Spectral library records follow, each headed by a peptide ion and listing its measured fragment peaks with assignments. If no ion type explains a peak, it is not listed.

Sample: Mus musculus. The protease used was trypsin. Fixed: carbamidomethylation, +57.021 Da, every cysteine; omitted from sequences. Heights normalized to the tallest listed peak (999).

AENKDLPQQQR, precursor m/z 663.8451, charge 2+
315.135 27 b3
506.782 85 y8^2+
540.241 89 b5-H2O
558.258 199 b5
628.320 58 y10^2+
653.329 68 b6-H2O
654.841 67 prec-H2O^2+
655.335 84 prec-NH3^2+
656.354 891 y5
671.340 190 b6
752.394 26 y6-NH3
768.380 24 b7
769.432 533 y6
884.463 383 y7
896.460 40 b8
1012.548 48 y8
1126.598 53 y9
1326.691 999 prec
Conf.: 0.99

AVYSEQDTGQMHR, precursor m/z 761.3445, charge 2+
312.184 47 y2
551.247 37 y9^2+
585.757 78 y10-H2O^2+
586.240 44 y10-NH3^2+
611.282 26 y5-NH3
628.301 183 y5
725.818 27 y12^2+
729.353 57 y6
844.373 207 y7
894.383 33 b8
933.412 25 b9-H2O
955.405 46 y8-NH3
972.434 206 y8
1084.448 26 y9-NH3
1101.475 159 y9
1188.513 174 y10
1333.570 161 y11-H2O
1351.574 624 y11
1521.688 999 prec
Conf.: 0.99